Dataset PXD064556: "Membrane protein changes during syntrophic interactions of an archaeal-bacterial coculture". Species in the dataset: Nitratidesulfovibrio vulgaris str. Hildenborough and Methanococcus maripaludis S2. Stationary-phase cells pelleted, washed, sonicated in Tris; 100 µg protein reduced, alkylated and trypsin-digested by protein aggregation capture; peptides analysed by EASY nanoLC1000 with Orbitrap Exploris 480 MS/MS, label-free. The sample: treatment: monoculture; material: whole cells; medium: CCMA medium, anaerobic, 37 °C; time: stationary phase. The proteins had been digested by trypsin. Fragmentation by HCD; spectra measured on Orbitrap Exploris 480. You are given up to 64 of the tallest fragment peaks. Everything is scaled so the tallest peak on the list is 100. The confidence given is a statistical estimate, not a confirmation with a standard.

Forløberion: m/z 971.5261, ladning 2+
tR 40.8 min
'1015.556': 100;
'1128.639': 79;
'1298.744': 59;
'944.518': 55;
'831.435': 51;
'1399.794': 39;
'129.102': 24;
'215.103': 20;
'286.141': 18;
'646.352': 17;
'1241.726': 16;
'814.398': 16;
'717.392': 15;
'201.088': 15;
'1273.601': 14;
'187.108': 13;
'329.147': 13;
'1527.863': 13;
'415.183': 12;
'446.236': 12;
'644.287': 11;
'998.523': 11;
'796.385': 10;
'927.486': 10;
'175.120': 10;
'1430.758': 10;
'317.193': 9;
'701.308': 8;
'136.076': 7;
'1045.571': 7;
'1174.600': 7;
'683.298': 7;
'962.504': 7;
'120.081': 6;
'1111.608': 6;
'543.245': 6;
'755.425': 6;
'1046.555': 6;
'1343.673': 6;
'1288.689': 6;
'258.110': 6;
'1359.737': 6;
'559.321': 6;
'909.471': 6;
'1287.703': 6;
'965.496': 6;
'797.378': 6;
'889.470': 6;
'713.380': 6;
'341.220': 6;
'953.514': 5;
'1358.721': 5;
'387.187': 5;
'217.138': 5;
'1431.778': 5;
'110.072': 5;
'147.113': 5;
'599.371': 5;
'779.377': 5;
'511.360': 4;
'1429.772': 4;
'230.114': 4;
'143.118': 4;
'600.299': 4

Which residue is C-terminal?
R = arginine.

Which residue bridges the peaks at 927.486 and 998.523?
Subtraction gives 71.037, which matches the residue mass of alanine (A) (71.037).

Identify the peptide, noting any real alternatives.
DVAEQTGLLALNASIEAAR
Confidence: 0.90
Other candidates: nothing close

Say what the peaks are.
175.120 (y1); 187.108 (a2); 201.088 (internal AE); 215.103 (b2); 230.114 (internal QT); 258.110 (internal EQ); 286.141 (b3); 317.193 (y3); 329.147 (internal AEQ); 387.187 (a4); 415.183 (b4); 446.236 (y4); 543.245 (b5); 559.321 (y5); 644.287 (b6); 646.352 (y6); 683.298 (b7-H2O); 701.308 (b7); 717.392 (y7); 755.425 (y15-H2O++); 796.385 (b8-H2O); 797.378 (b8-NH3); 814.398 (b8); 831.435 (y8); 909.471 (b9-H2O); 927.486 (b9); 944.518 (y9); 962.504 (precursor-H2O++); 998.523 (b10); 1015.556 (y10); 1111.608 (b11); 1128.639 (y11); 1241.726 (y12); 1298.744 (y13); 1399.794 (y14); 1527.863 (y15)

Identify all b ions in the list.
b2, b3, b4, b5, b6, b7, b8, b9, b10 and b11.

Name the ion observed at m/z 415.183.
The peak at m/z 415.183 comes from b4, that is, the first 4 residues (DVAE), charge 1+.

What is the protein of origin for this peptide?
Methyl-accepting chemotaxis protein (MMP0413, Q6M058, Methanococcus maripaludis), residues 555 to 573; the same sequence is also encoded elsewhere (other genes: 1).